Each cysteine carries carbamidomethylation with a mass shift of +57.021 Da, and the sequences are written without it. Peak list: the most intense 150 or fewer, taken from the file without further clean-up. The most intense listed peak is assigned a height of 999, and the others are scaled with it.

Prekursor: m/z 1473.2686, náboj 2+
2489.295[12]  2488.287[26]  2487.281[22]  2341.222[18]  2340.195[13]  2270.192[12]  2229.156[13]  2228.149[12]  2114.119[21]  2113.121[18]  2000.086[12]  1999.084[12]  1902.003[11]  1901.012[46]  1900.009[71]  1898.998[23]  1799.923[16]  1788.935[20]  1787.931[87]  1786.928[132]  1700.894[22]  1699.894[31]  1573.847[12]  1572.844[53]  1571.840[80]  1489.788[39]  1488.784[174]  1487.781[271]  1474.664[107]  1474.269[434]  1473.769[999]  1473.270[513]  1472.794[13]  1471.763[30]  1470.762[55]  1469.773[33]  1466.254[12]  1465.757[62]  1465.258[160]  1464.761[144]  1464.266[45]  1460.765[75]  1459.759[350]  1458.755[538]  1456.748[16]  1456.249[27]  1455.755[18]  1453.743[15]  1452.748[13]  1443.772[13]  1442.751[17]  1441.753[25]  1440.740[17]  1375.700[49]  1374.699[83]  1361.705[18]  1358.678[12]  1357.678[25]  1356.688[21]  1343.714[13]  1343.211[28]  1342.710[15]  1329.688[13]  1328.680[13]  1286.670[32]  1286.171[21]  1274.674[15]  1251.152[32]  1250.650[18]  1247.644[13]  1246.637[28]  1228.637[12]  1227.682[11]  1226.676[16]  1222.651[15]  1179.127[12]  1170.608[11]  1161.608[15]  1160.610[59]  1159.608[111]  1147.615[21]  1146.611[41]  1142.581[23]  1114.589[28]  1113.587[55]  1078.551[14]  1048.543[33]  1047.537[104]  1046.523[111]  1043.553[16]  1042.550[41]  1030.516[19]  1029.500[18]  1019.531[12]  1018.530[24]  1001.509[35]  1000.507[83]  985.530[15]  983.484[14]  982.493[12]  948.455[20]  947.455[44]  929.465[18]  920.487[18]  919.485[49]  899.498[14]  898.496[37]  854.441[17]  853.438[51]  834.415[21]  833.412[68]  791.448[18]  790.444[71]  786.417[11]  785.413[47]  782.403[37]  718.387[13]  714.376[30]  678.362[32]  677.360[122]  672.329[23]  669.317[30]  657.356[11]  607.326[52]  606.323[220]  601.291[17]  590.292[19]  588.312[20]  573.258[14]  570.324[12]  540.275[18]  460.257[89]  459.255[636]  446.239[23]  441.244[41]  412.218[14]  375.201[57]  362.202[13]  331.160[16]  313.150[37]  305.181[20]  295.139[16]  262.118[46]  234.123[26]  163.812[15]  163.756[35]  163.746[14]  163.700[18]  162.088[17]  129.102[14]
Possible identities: {"NFLAGSKDNVISQIPSQVQELAFPGSAK": "99%"}
Mass error: -2.3 ppm
Explained intensity: 86%
Bonds covered: 23 of 27
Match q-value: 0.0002
Neutral mass: 2944.523 Da
Stretches of unproven order: N1-F2, G5-S6, S26-K28
Matched peaks:
1473.77,precursor(2+) isotope
459.26,y5
1458.76,y14
1473.27,precursor(2+)
1474.27,precursor(2+) 2nd isotope
1459.76,y14 isotope
1487.78,b14
606.32,y6
1488.78,b14 isotope
1465.26,precursor-NH3(2+) isotope
1464.76,precursor-NH3(2+)
1786.93,y17
677.36,y7
1159.61,b11
1046.52,b10
460.26,y5 isotope
1787.93,y17 isotope
1374.70,b13
1571.84,y15
1460.77,y14 2nd isotope
1900.01,y18
790.44,y8
833.41,b8
1465.76,precursor-NH3(2+) 2nd isotope
1160.61,b11 isotope
375.20,b3
1470.76,b14-NH3
1572.84,y15 isotope
607.33,y6 isotope
919.49,y9
1375.70,b13 isotope
1901.01,y18 isotope
262.12,b2
1464.27,precursor-H2O(2+)
947.46,b9
441.24,y5-H2O
1146.61,y11
1489.79,b14 2nd isotope
313.15,internal PSQ
1469.77,b14-H2O
1251.15,y24(2+) isotope
678.36,y7 isotope
1286.67,y25(2+) isotope
1699.89,y16
1471.76,b14-NH3 isotope
669.32,internal PSQVQE
1343.21,y26(2+) isotope
1246.64,b12
234.12,a2
2488.29,b23 isotope
1441.75,y14-H2O isotope
1357.68,b13-NH3
1018.53,a10
446.24,b4
1142.58,b11-NH3
1899.00,b18
2487.28,b23
1700.89,y16 isotope
1286.17,y25(2+)
2114.12,y20 isotope
1147.62,y11 isotope
1356.69,b13-H2O
834.42,b8 isotope
588.31,y6-H2O
948.46,b9 isotope
1788.94,y17 2nd isotope
305.18,y3
1030.52,y10-NH3
590.29,b6
540.28,internal PSQVQ
1250.65,y24(2+)
1029.50,b10-NH3
920.49,y9 isotope
791.45,y8 isotope
1361.71,y13
2113.12,y20
1440.74,y14-H2O
1442.75,y14-H2O 2nd isotope
1799.92,b17
295.14,internal PSQ-H2O
331.16,internal SKD
1342.71,y26(2+)
1161.61,b11 2nd isotope
1274.67,y12
129.10,y1-H2O
1078.55,b20(2+)
412.22,internal PSQV
718.39,b7
2340.20,b22
2229.16,y21 isotope
1247.64,b12 isotope
362.20,y4
1343.71,y26(2+) 2nd isotope
1999.08,y19
1573.85,y15 2nd isotope
2489.30,b23 2nd isotope
2000.09,y19 isotope
2228.15,y21
1466.25,precursor-NH3(2+) 3rd isotope
1358.68,b13-NH3 isotope
1228.64,b12-H2O
1019.53,a10 isotope
1170.61,b22(2+)
1902.00,y18 2nd isotope

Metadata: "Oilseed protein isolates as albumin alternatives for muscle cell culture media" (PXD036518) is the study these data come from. Alkaline extraction (pH 12.5), acid precipitation (pH 4.5), resolubilization at pH 7.2, 3 kDa ultrafiltration; DTT/IAA, S-trap trypsin digestion; nanoLC C18 100-min gradient, Orbitrap Exploris 480 DDA. Protease used: trypsin. Fragmentation: HCD; instrument: Orbitrap Exploris 480.